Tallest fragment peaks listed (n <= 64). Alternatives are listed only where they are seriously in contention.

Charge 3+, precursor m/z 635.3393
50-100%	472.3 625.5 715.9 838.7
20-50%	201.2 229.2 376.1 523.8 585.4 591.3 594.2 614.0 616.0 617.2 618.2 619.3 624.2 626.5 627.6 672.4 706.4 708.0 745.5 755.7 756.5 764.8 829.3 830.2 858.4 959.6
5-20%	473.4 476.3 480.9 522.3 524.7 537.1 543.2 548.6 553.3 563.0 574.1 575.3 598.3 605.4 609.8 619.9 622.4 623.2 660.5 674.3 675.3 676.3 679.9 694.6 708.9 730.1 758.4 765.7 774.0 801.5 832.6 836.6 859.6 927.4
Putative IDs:
  DLFVAQASLTGESLPVEK: confident
Molecular formula: C85H138N20O29
Error: +1.2 ppm
Intensity explained: 43%
Precursor neutral mass: 1902.996 Da
Order not shown by the fragments: D1-L2, V4-A5, P15-K18
Labelled peaks: 838.7 -> y16++; 472.3 -> y4; 708.0 -> b14-H2O++; 617.2 -> b12++; 616.0 -> y12++; 858.4 -> y8; 959.6 -> y9; 376.1 -> b3; 745.5 -> b7; 201.2 -> a2; 672.4 -> y6; 585.4 -> y5; 523.8 -> b10++; 229.2 -> b2; 537.1 -> y10++; 801.5 -> y7; 674.3 -> b6; 832.6 -> b8; 660.5 -> b13++; 859.6 -> y8 13C; 679.9 -> y13++

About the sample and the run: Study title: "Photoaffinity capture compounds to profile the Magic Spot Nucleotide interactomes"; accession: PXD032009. Organisms in this study: Escherichia coli and Salmonella enterica subsp. enterica serovar Typhimurium. The proteins were cleaved with trypsin. Expect fragment mass errors of up to 0.5 m/z.